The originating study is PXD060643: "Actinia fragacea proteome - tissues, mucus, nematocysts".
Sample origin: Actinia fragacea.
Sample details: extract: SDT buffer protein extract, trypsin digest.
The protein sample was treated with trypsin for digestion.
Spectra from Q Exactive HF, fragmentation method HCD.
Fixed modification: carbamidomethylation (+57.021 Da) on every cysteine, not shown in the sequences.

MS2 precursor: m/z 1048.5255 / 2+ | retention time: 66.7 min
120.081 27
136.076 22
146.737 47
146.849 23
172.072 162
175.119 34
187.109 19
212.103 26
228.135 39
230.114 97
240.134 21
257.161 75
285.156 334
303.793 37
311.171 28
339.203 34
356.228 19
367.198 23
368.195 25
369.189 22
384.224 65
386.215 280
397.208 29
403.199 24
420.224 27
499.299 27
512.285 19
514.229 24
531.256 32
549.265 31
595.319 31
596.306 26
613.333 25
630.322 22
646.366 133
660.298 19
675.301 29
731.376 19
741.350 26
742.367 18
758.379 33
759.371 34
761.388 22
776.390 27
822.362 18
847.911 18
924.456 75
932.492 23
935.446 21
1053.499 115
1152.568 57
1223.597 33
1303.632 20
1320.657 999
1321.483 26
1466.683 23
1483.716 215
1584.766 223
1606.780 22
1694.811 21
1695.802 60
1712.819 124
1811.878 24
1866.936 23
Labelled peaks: 175.119 is y1, 386.215 is y3, 499.299 is y4, 646.366 is y5, 761.388 is y6, 924.456 is y7, 1053.499 is y8, 1152.568 is y9, 1223.597 is y10, 1320.657 is y11, 1483.716 is y12, 742.367 is y12++, 1584.766 is y13, 1712.819 is y14, 1811.878 is y15, 172.072 is b2, 285.156 is b3, 384.224 is b4, 512.285 is b5, 613.333 is b6, 776.390 is b7, 369.189 is y3-NH3, 1303.632 is y11-NH3, 1466.683 is y12-NH3, 1694.811 is y14-H2O, 1695.802 is y14-NH3, 847.911 is y14-H2O++, 367.198 is b4-NH3, 595.319 is b6-H2O, 596.306 is b6-NH3, 758.379 is b7-H2O, 759.371 is b7-NH3, 257.161 is a3, 356.228 is a4, 212.103 is int(PN), 228.135 is int(NI), 230.114 is int(QT), 397.208 is int(PAVE), 675.301 is int(PAVEYD), 120.081 is imm F, 136.076 is imm Y
Interpretation: GNIVQTYPAVEYDFIPNR (confidence 0.99)
Chemical formula: C96H142N24O29
Error: -0.5 ppm
Intensity explained: 86%
Backbone bonds with an ion: 15 of 17
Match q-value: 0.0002
Protein match: Protein DD3-3-like (LOC116291290, A0A6P8HH88)
Position in protein: 470-487
Neutral mass: 2095.036 Da